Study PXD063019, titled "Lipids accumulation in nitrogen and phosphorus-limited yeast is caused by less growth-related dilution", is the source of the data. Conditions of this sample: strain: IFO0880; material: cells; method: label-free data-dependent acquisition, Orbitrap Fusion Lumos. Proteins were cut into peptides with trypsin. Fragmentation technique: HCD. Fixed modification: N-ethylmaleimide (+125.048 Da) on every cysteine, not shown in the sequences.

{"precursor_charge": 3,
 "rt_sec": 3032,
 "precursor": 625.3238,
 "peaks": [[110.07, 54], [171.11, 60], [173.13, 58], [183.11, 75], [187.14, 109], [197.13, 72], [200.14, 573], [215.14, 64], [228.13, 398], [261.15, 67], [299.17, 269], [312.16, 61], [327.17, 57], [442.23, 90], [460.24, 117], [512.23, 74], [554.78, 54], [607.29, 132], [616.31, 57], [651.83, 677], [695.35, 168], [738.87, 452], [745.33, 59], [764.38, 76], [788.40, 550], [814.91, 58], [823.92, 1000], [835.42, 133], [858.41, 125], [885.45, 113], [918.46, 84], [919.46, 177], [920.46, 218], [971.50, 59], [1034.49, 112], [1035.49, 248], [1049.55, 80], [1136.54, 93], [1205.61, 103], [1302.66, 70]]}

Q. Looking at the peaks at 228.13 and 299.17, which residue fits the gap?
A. The separation is 71.04, consistent with alanine (A) at residue mass 71.04.

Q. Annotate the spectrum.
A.
y2 261.15
y6 745.33
y7 858.41
y8 971.50
y9 2+ 554.78
y10 1205.61
y11 1302.66
y11 2+ 651.83
y12 2+ 695.35
y14 2+ 788.40
y15 2+ 823.92
b2 228.13
b3 299.17
y4-NH3 512.23
y15-H2O 2+ 814.91
b9-H2O 885.45
a2 200.14
internal AV 171.11
Imm-H 110.07

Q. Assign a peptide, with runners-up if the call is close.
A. NLAVSSPPHILSEMHNK, almost certain